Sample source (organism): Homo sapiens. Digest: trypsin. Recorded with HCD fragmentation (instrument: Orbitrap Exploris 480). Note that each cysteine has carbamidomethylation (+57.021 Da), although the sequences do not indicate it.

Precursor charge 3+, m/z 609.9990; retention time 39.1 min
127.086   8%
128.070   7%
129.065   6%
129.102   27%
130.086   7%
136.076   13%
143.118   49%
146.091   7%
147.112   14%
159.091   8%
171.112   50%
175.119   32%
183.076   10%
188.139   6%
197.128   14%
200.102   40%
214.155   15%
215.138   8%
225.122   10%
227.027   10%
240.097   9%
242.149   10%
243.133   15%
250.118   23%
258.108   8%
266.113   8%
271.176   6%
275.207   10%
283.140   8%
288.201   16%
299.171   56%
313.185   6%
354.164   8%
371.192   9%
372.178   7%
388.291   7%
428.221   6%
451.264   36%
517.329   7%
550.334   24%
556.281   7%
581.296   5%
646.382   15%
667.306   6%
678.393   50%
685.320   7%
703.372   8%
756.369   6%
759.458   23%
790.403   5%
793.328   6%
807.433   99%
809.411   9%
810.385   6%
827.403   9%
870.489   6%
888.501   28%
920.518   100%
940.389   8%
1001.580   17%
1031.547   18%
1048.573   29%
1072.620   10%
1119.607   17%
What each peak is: 147.112 = y1 +K, 275.207 = y2 +K, 388.291 = y3 +L, 517.329 = y4 +E, 646.382 = y5 +E, 759.458 = y6 +L, 888.501 = y7 +E, 1001.580 = y8 +L, 1072.620 = y9 +A, 428.221 = b3 +[+43.0058]-QKQ, 556.281 = b4 +Q, 685.320 = b5 +E, 756.369 = b6 +A, 827.403 = b7 +A, 129.102 = y1-H2O, 130.086 = y1-NH3, 870.489 = y7-H2O, 283.140 = b2-NH3, 667.306 = b5-H2O, 810.385 = b7-NH3
Leading candidate: [+43.0058]-QKQQEAALELEELKK, 55%; QK[+43.0058]QQEAALELEELKK, 35%